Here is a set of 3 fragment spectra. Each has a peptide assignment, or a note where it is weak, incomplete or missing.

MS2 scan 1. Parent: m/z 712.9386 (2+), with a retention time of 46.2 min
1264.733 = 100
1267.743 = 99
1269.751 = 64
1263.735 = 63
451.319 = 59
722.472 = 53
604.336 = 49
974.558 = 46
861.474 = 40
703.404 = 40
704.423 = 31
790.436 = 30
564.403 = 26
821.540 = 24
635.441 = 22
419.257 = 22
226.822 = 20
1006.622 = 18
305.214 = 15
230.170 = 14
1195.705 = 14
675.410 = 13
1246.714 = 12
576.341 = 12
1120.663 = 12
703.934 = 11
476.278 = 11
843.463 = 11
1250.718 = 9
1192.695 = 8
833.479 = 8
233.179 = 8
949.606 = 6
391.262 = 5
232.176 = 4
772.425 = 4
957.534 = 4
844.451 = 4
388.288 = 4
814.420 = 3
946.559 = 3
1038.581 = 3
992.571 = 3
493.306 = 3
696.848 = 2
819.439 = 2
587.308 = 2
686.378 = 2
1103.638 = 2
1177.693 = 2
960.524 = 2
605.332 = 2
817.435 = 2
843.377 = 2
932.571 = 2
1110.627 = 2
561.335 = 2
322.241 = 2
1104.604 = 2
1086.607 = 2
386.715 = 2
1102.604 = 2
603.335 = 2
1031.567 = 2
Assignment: [TMTpro]-NGQVSAIK[TMTpro]
Conf.: 99%
Elemental formula: C50[13C]14H111N13[15N]4O18; Backbone bonds with an ion: 7 of 7
Ions assigned: 451.32 y1+; 722.47 y4+; 604.34 b3+; 974.56 b7+; 861.47 b6+; 703.40 b4+; 704.42 precursor-NH3++; 790.44 b5+; 564.40 y2+; 821.54 y5+; 635.44 y3+; 419.26 b1+; 1006.62 y7+; 305.21 cleaved tag; 675.41 a4+; 576.34 a3+; 703.93 precursor-H2O++; 476.28 b2+; 843.46 b6-H2O+; 833.48 a6+; 949.61 y6+; 391.26 a1+; 772.43 b5-H2O+; 957.53 b7-NH3+; 844.45 b6-NH3+; 946.56 a7+; 587.31 b3-NH3+; 686.38 b4-NH3+; 932.57 y6-NH3+

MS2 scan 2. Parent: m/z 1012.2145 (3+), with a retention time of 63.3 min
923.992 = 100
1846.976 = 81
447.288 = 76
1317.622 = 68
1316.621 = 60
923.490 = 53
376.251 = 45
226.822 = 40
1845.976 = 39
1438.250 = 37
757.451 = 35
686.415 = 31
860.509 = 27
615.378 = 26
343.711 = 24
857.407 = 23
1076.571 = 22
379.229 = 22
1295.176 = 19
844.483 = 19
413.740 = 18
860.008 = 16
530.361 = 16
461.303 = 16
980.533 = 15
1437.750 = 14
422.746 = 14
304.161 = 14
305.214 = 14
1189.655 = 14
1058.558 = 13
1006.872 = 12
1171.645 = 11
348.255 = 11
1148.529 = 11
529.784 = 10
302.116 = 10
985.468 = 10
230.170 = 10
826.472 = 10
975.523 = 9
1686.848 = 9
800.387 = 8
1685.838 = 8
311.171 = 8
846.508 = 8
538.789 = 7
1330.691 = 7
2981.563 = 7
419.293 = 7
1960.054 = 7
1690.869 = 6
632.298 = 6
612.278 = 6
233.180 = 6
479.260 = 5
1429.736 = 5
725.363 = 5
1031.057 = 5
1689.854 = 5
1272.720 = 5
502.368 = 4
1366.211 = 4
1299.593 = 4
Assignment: [TMTpro]-AAPAAASMTIPK[TMTpro]PAYQGPAGAAEER
Conf.: 99%
Elemental formula: C121[13C]14H218N32[15N]4O40S; Backbone bonds with an ion: 16 of 24
Ions assigned: 923.99 y15++ isotope; 1846.98 y15+ isotope; 447.29 b2+; 1317.62 y13+ isotope; 1316.62 y13+; 923.49 y15++; 376.25 b1+; 1845.98 y15+; 757.45 b6+; 686.42 b5+; 860.51 b12++ isotope; 615.38 b4+; 857.41 y9+; 1076.57 b9+; 844.48 b7+; 860.01 b12++; 530.36 internal PK[TMTpro]; 304.16 y2+; 305.21 cleaved tag; 1189.66 b10+; 1058.56 b9-H2O+; 1171.65 b10-H2O+; 348.26 a1+; 1148.53 y11+; 985.47 y10+; 826.47 b7-H2O+; 975.52 b8+; 800.39 y8+; 311.17 internal APAA; 419.29 a2+; 632.30 y6+; 502.37 internal PK[TMTpro]-CO; 1299.59 y13-NH3+

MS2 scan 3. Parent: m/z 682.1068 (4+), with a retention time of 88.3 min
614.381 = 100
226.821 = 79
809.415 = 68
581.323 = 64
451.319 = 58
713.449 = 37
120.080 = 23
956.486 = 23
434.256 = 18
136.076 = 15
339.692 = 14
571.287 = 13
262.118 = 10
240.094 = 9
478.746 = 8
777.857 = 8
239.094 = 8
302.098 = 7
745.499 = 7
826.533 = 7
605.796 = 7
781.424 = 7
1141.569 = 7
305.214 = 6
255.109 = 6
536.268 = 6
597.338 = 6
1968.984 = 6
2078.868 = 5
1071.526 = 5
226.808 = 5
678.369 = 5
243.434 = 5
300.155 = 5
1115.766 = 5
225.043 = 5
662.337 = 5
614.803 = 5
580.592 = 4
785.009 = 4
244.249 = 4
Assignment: [TMTpro]-EFPMFNASIDDAAGEIVYK[TMTpro]
Conf.: 65%
Alternative assignments: [TMTpro]-EFPMFNASIDDAAGELVYK[TMTpro] (35%)
Ions assigned for the first candidate: 614.38 y2+; 809.42 b4+; 581.32 b2+; 451.32 y1+; 713.45 y3+; 120.08 imm(F); 956.49 b5+; 434.26 b1+; 136.08 imm(Y); 262.12 internal FN; 302.10 internal DDA; 826.53 y4+; 781.42 a4+; 1141.57 b7+; 305.21 cleaved tag; 678.37 b3+; 300.16 internal GEI

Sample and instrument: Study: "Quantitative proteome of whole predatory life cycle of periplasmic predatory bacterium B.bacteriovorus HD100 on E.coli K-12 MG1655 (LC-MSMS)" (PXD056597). The sample originates from Bdellovibrio bacteriovorus HD100. Protease used: trypsin. The data come from Orbitrap Fusion Lumos.